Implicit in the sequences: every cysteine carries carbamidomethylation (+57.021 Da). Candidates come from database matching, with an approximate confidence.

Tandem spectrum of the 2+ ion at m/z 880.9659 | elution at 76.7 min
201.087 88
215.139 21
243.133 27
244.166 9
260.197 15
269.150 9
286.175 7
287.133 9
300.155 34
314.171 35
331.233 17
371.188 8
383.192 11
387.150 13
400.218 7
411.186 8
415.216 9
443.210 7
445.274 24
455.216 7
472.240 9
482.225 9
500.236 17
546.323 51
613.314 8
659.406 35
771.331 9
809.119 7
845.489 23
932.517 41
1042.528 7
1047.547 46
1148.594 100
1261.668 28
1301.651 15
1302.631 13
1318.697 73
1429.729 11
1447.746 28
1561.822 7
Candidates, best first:
1. AEIEGLTDSWLTNALK (prob. 90%)
Chemical formula: C78H125N19O27; Calculated mass: 1759.8992 Da; Precursor error: +10.2 ppm; Matched intensity: 86%; Backbone bonds with an ion: 13 of 15; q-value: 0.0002; Protein: Protein phosphatase EYA4 (EYA4, O95677); Location: 516-531; Protein's organism: Homo sapiens; Measured neutral mass: 1759.917 Da; Stretches of unproven order: A1-E2, L15-K16
Ion assignments: [(260.197, "y2"), (331.233, "y3"), (445.274, "y4"), (546.323, "y5"), (659.406, "y6"), (845.489, "y7"), (932.517, "y8"), (1047.547, "y9"), (1148.594, "y10"), (1261.668, "y11"), (1318.697, "y12"), (1447.746, "y13"), (201.087, "b2"), (314.171, "b3"), (443.210, "b4"), (500.236, "b5"), (613.314, "b6"), (1429.729, "y13-H2O"), (482.225, "b5-H2O"), (286.175, "a3"), (415.216, "a4"), (472.240, "a5"), (215.139, "internal LT"), (243.133, "internal EI"), (287.133, "internal TNA"), (300.155, "internal IEG"), (400.218, "internal LTNA")]

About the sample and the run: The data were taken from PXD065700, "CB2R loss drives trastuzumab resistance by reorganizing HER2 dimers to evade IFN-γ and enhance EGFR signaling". Species of origin: Homo sapiens. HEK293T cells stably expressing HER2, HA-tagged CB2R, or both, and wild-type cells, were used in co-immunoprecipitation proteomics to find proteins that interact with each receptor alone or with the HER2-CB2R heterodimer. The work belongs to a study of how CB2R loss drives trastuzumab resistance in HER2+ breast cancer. Sample conditions: strain: HEK293T; material: cells; genotype: wild type. Protein digestion was performed with trypsin. The mass spectrometer used was Q Exactive, with HCD as the fragmentation method.